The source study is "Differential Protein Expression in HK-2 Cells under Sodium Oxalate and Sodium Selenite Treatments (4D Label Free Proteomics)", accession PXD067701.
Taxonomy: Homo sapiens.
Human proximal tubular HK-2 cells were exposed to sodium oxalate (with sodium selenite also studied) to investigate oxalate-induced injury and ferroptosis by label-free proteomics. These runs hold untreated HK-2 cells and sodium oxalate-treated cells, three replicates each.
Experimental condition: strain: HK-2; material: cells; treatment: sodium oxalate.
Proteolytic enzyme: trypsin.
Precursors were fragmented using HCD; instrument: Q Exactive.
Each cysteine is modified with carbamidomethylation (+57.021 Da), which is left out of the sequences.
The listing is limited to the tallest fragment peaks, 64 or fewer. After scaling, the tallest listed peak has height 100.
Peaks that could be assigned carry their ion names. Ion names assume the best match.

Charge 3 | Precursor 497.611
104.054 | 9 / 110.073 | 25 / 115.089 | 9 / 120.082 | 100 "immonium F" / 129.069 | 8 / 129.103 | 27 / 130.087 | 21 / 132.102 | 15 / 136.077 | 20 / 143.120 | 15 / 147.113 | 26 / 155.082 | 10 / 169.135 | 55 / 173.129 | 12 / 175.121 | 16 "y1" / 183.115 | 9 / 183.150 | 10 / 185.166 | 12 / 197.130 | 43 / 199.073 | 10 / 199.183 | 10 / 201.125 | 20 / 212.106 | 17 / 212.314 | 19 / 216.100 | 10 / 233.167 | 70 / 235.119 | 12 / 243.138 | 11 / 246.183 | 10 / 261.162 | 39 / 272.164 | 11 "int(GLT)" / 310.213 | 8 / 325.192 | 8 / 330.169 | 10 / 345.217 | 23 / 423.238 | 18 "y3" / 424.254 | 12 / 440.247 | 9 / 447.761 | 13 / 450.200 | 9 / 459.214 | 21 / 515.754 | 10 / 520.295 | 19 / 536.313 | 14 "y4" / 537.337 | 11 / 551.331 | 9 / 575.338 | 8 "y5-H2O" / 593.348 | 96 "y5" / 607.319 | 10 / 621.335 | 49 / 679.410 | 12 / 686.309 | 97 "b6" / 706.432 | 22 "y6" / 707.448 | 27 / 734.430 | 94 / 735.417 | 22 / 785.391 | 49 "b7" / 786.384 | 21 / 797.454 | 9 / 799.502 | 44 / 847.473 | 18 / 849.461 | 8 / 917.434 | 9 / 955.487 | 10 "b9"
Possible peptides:
1. GREDLDVLGLTFR (99%)
Modifications: none | Formula: C65H107N19O21 | Calculated monoisotopic mass: 1489.7889 Da | Share of listed intensity explained: 30% | Cleavage: one end was not made by the enzyme